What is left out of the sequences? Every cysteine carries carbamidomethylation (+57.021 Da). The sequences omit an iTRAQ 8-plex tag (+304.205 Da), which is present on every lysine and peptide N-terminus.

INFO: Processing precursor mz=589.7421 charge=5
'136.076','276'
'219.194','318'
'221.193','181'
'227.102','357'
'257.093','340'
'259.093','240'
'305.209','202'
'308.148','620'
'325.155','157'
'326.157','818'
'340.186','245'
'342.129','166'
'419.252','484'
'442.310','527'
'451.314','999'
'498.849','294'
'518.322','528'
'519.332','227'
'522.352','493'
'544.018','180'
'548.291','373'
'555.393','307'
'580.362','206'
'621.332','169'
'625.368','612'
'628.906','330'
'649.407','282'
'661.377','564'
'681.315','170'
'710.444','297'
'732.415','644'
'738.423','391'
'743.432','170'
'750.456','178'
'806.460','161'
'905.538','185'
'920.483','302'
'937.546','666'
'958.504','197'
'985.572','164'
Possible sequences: {"AN(deam)GLAPEIPEDLYM(ox)LIKK": 0.95}
Molecular formula: C113[13C]21H222N29[15N]3O38S
Calculated mass: 2943.6759 Da
Mass error: -0.6 ppm
Intensity explained: 56%
Bond coverage: 11 of 17
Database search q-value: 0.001
From protein: Small ribosomal subunit protein uS15 N-terminal domain-containing protein (PTTT1_LOCUS1307, A0A8J9SX59)
Position in protein: 77-94
Organism: Phaeodactylum tricornutum
Observed mass: 2943.674 Da
Residues whose order the peaks leave open: A1-G3, P6-E7, P9-L12
Peak identities:
'136.076','276' imm Y
'219.194','318' none
'221.193','181' none
'227.102','357' PE internal
'257.093','340' none
'259.093','240' none
'305.209','202' cleaved tag
'308.148','620' none
'325.155','157' none
'326.157','818' none
'340.186','245' PEI internal
'342.129','166' PED internal
'419.252','484' none
'442.310','527' y2^2
'451.314','999' y1
'498.849','294' y3^2
'518.322','528' none
'519.332','227' none
'522.352','493' none
'544.018','180' none
'548.291','373' b3
'555.393','307' y4^2
'580.362','206' none
'621.332','169' none
'625.368','612' y10^3
'628.906','330' y5^2
'649.407','282' none
'661.377','564' b4
'681.315','170' none
'710.444','297' y6^2
'732.415','644' b5
'738.423','391' y13^3
'743.432','170' none
'750.456','178' none
'806.460','161' none
'905.538','185' y10-CH4SO^2
'920.483','302' none
'937.546','666' y10^2
'958.504','197' b7
'985.572','164' y11-NH3^2

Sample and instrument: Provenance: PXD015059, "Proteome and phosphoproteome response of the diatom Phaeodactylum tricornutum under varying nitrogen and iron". Taxon: Phaeodactylum tricornutum. Sample details: material: cells. Proteins were subjected to digestion with trypsin. The experiment used LTQ Orbitrap Velos as its mass spectrometer.